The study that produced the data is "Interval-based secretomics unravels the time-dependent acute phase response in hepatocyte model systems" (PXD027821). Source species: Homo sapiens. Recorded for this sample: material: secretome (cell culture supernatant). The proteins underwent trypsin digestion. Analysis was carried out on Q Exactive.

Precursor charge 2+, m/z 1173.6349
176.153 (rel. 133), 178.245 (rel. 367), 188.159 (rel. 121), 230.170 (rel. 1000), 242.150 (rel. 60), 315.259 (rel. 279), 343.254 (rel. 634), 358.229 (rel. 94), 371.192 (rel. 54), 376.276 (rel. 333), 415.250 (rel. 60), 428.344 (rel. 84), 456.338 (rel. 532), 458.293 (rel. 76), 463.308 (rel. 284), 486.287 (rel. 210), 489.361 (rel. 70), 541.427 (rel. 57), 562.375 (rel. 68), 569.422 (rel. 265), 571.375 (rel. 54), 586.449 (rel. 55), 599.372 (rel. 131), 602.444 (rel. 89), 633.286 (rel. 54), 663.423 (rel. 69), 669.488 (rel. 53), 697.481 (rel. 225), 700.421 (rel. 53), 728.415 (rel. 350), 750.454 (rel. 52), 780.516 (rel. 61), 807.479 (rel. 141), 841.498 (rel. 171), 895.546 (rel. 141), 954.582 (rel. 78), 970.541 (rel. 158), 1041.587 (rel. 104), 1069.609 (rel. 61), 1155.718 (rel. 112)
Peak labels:
y1: 376.276
y2: 463.308
y3: 562.375
y4: 663.423
y5: 750.454
y6: 807.479
y7: 970.541
y8: 1041.587
b1: 343.254
b2: 456.338
b3: 569.422
b4: 697.481
b5-CH4SO: 780.516
b6-CH4SO: 895.546
b8-CH4SO: 1069.609
a1: 315.259
a2: 428.344
a3: 541.427
a4: 669.488
internal LQ: 242.150
whole tag: 230.170
Likeliest peptide: (tmt)-LLLQM(ox)DSSATAYGSTVSK(tmt) (confidence 99%)
PTMs: a TMT 6/10/11-plex tag on the N-terminus, oxidation on M5 and a TMT 6/10/11-plex tag on K18 | Molecular formula: C96[13C]8H174N22[15N]2O34S | Theoretical neutral mass: 2345.2554 Da | Matched intensity: 67% | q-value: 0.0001 | Neutral mass: 2345.255 Da | Order not shown by the fragments: M5-T10